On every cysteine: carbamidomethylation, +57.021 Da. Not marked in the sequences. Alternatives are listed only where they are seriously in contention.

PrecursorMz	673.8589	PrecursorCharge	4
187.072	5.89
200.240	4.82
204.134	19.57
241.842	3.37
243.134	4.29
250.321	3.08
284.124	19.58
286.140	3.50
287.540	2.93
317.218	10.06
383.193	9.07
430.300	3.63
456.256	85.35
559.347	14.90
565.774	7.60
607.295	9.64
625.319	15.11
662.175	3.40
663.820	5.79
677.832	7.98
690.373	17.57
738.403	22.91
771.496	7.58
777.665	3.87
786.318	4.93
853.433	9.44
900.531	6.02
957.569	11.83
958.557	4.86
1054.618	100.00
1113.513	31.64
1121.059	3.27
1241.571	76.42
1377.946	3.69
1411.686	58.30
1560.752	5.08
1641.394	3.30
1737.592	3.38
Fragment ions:
int GE: 187.072
y2: 204.134
int IE: 243.134
int PGE: 284.124
int GEV: 286.140
y3: 317.218
int PGEV: 383.193
y4: 430.300
b4: 456.256
y5: 559.347
int PGEVIE: 625.319
b11(2+): 677.832
b6: 690.373
y7: 771.496
int PHYMEQ: 786.318
b7: 853.433
y8: 900.531
y9: 957.569
y10: 1054.618
b9: 1113.513
b10: 1241.571
b12: 1411.686
Peptide: ARLDPHYMEQIGVQPGEVIEIIGK
Probability: 0.99
Modifications: none
Formula: C120H194N32O36S
Monoisotopic mass: 2691.4054 Da
Precursor mass error: +0.4 ppm
Explained intensity: 85%
Bond coverage: 15 of 23
Protein: AAA family ATPase, CDC48 subfamily (cdc48-1, A0A060HGR4)
Protein positions: 31-54
Organism: Nitrososphaera viennensis
Precursor neutral mass: 2691.406 Da

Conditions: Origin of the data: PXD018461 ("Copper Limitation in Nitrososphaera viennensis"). The analysed material came from Nitrososphaera viennensis EN76. Sample details: strain: EN76; material: cells; treatment: copper limitation (TETA chelator); time: 13 days; extract: TRIzol protein extract. Proteolysis was carried out with trypsin. Acquired on Q Exactive Plus. Processing: isotope clusters collapsed and converted to charge 1; other peaks left as measured.